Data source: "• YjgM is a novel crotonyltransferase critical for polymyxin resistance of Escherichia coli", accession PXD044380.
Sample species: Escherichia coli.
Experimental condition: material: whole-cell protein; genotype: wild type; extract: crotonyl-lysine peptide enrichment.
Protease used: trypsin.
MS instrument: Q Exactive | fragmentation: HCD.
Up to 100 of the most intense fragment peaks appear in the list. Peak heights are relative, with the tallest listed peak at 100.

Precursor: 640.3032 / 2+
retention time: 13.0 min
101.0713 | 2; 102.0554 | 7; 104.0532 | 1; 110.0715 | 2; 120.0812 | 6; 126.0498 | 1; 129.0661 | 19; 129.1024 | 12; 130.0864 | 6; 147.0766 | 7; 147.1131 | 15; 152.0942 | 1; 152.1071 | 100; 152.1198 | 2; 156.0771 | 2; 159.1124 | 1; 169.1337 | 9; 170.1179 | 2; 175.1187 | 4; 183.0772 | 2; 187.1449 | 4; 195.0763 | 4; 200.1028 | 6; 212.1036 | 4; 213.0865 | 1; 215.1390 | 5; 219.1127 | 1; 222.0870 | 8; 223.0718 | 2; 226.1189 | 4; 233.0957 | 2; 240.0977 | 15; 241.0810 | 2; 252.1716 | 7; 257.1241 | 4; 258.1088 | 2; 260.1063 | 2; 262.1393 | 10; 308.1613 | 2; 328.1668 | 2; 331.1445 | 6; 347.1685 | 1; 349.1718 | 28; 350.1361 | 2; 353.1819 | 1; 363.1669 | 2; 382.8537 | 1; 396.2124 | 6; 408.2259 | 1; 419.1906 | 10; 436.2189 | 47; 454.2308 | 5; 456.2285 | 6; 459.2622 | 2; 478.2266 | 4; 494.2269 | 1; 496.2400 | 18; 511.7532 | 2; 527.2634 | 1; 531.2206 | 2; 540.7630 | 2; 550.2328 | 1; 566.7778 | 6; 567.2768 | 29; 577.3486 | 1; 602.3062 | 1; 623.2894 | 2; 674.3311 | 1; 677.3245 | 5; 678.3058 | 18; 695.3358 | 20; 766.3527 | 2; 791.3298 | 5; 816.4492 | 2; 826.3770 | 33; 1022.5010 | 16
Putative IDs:
#1 EQK(+68.03)MQAFSDK, probability 0.99
Molecular formula: C55H86N14O19S; Error: +0.3 ppm; Protein's organism: Escherichia coli; Precursor neutral mass: 1278.592 Da; Residues the ladder does not order: E1-Q2
Fragment ions: 147.11 = y(1) | 262.14 = y(2) | 349.17 = y(3) | 496.24 = y(4) | 567.28 = y(5) | 695.34 = y(6) | 826.38 = y(7) | 1022.50 = y(8) | 511.75 = y(8)(2+) | 258.11 = b(2) | 454.23 = b(3) | 129.10 = y(1)-18 | 130.09 = y(1)-17 | 478.23 = y(4)-18 | 677.32 = y(6)-18 | 678.31 = y(6)-17 | 566.78 = y(9)-18(2+) | 240.10 = b(2)-18 | 241.08 = b(2)-17 | 436.22 = b(3)-18 | 766.35 = b(6)-18 | 102.06 = a(1) | 200.10 = internal QA | 219.11 = internal AF | 260.11 = internal MQ | 328.17 = internal K(+68.03)M | 331.14 = internal MQA | 347.17 = internal QAF | 350.14 = internal FSD | 456.23 = internal QK(+68.03)M | 527.26 = internal K(+68.03)MQA | 101.07 = Q immonium | 104.05 = M immonium | 120.08 = F immonium